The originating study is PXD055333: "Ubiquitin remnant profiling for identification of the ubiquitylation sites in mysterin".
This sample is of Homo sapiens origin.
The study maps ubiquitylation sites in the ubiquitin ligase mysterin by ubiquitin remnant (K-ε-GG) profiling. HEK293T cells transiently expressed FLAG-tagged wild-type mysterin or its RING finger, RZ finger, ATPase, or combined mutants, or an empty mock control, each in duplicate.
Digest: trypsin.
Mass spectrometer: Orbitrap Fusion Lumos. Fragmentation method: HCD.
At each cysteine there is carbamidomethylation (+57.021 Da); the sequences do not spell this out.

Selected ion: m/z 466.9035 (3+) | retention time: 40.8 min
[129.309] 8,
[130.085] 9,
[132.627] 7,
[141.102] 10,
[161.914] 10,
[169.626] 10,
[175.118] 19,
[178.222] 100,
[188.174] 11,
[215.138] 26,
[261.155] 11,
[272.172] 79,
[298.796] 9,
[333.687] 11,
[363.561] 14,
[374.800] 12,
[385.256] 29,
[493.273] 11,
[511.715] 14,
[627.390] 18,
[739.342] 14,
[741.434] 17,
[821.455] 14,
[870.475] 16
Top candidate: IEGDNENK[GG]LPR, probability 99%
Backbone bonds with an ion: 6 of 10
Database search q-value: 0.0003
Source protein: RNA-binding protein FXR1 (FXR1, P51114)
Taxon: Homo sapiens
Neutral mass: 1397.689 Da
Residues whose order the peaks leave open: I1-N5
Peak assignments: 175.118 (y1), 272.172 (y2), 385.256 (y3), 627.390 (y4), 741.434 (y5), 870.475 (y6), 215.138 (a2)